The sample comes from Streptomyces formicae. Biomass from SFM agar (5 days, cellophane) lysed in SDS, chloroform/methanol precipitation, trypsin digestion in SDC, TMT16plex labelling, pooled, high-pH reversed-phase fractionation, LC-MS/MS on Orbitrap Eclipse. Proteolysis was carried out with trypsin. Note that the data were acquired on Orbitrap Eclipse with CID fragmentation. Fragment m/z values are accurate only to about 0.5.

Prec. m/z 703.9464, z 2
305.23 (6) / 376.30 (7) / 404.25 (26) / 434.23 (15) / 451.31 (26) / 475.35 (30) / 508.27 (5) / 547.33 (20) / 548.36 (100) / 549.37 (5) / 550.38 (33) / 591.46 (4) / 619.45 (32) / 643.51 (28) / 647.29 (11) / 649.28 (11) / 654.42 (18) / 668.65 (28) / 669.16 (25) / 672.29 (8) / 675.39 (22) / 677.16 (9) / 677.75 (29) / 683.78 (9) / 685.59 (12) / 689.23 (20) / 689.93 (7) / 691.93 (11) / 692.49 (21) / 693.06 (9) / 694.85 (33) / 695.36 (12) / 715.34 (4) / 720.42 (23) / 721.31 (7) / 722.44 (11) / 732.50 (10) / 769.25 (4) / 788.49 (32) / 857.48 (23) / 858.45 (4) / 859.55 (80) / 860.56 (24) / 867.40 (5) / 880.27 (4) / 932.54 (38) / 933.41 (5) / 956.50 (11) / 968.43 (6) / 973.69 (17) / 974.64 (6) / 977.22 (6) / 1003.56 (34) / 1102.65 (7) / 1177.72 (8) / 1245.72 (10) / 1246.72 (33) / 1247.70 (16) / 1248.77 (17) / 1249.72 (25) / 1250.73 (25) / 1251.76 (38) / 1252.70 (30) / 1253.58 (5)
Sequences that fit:
1. [TMTpro]-EIQLAPK[TMTpro]: 99%
Elemental formula: C52[13C]14H113N11[15N]4O17
Monoisotopic mass: 1405.8790 Da
Precursor error: -0.5 ppm
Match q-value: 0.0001
Taxon: Streptomyces formicae
Precursor neutral mass: 1405.878 Da
Order not shown by the fragments: none
Fragment matches: y2 548.36 | b5 859.55 | precursor-18^2 694.85 | b4 788.49 | y3 619.45 | y1 451.31 | y5 860.56 | b3 675.39 | b2 547.33 | y6 973.69 | b1 434.23 | a3 647.29 | b6 956.50 | y4 732.50 | y6 13C 974.64 | y2 13C 549.37